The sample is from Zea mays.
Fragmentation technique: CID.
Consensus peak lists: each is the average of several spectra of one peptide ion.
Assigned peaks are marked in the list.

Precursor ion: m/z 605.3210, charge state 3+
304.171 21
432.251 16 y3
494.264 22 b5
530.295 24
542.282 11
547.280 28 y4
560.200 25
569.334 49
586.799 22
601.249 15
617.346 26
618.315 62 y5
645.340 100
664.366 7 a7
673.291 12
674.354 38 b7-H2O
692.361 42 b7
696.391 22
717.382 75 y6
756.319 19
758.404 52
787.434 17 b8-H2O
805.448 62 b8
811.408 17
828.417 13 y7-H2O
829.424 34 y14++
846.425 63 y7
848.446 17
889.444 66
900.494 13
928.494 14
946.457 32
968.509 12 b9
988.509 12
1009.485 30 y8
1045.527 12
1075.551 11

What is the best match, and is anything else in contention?
GVHLSPTIYEVADWVK
Probability: 0.99

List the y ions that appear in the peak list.
y3, y4, y5, y6, y7, y8 and y14.

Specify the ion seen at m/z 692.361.
That peak, m/z 692.361, is b7: the first 7 residues (GVHLSPT), charge 1+.

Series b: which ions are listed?
b5, b7, b8 and b9.